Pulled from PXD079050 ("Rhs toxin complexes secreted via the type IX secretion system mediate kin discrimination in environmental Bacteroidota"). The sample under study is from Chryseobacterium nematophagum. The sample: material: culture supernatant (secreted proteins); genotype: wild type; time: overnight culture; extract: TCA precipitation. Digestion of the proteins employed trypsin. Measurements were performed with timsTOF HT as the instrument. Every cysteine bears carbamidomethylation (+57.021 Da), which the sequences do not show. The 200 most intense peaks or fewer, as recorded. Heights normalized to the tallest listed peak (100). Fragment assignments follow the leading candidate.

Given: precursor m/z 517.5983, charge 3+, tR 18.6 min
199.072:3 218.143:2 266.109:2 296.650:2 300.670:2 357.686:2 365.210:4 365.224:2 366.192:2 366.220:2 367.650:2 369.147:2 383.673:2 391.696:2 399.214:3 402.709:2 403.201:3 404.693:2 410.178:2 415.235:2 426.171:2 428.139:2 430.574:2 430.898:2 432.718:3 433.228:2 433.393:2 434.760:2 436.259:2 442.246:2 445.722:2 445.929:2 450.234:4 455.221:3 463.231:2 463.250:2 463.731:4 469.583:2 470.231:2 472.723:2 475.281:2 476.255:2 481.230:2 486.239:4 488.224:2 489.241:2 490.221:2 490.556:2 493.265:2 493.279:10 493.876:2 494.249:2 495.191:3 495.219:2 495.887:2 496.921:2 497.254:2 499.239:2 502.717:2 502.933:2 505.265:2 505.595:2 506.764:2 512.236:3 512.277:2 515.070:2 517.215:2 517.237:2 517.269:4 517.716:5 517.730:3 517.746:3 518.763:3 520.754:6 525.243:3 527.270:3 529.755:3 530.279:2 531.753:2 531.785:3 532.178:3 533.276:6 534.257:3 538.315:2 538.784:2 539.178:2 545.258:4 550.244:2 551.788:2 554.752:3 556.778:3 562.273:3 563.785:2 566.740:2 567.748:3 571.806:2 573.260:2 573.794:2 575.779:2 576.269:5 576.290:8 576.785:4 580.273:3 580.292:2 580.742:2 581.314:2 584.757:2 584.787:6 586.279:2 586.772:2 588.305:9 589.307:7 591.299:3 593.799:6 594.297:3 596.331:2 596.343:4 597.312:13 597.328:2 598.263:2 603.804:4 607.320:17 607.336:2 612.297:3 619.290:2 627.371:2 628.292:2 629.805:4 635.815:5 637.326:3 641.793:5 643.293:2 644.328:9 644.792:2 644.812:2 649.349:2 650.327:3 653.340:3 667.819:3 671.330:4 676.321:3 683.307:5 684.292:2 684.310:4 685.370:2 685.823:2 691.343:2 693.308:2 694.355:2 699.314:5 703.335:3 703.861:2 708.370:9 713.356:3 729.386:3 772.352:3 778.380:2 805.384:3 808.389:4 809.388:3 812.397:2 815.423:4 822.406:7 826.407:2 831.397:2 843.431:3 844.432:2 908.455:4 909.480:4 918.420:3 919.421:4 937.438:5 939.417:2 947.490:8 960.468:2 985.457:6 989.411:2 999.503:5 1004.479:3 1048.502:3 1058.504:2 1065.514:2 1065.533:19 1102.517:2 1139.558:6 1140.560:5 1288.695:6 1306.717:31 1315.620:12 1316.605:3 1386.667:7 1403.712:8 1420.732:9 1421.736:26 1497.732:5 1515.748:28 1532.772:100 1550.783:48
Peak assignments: 365.224 is y_3 +FAK, 493.279 is y_4 +Q, 607.320 is y_5 +N, 708.370 is y_6 +T, 822.406 is y_7 +N, 937.438 is y_8 +D, 1065.533 is y_9 +K, 533.276 is y_9++, 597.312 is y_10++ +K, 1306.717 is y_11 +L, 1421.736 is y_12 +D, 729.386 is b_6, 843.431 is b_7 +N, 1058.504 is b_9 +TN, 529.755 is b_9++, 593.799 is b_10++ +Q, 476.255 is y_4-NH3, 691.343 is y_6-NH3, 805.384 is y_7-NH3, 402.709 is y_7-H2O++, 403.201 is y_7-NH3++, 919.421 is y_8-H2O, 1048.502 is y_9-NH3, 588.305 is y_10-H2O++, 1288.695 is y_11-H2O, 1403.712 is y_12-H2O, 596.343 is b_5-H2O, 826.407 is b_7-NH3, 463.731 is b_8-H2O++, 520.754 is b_9-H2O++, 584.787 is b_10-H2O++, 1315.620 is b_11-H2O, 1316.605 is b_11-NH3, 1386.667 is b_12-H2O, 815.423 is a_7, 1550.783 is precursor, 594.297 is b_10++ M+1, 844.432 is b_7 M+1
Interpretation: EDLKKDNTNQFAK - 0.99
PTMs: none
Matched intensity: 35%
Bonds covered: 10 of 12
Taxon: Chryseobacterium nematophagum
Residues whose order the peaks leave open: F11-K13